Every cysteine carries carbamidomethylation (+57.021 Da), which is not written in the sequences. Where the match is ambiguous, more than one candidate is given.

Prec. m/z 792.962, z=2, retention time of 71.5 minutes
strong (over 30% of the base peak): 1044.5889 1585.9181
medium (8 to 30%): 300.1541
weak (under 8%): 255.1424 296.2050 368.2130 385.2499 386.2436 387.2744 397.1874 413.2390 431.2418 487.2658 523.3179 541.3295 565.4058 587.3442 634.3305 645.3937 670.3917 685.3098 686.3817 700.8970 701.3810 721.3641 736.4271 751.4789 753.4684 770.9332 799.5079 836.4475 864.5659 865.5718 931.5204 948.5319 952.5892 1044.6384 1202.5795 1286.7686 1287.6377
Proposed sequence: LADLKPLISFGASPR
Confidence in the match: secure, 99%
Modified residues: none
Chemical formula: C73H121N19O20
Calculated monoisotopic mass: 1583.9035 Da
Bonds covered: 9 of 14
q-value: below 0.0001
Residues whose order the peaks leave open: P6-L7, G11-R15
Ion assignments:
255.1424	y2-NH3
300.1541	b3
413.2390	b4
487.2658	y5
523.3179	b5-H2O
541.3295	b5
634.3305	y6
700.8970	y13++
721.3641	y7
736.4271	y14++
751.4789	b7
864.5659	b8
1044.5889	y10

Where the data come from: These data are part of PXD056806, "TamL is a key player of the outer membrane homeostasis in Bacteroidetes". The analysed material came from Flavobacterium johnsoniae. Digest: trypsin. What were the spectra measured on? timsTOF Pro.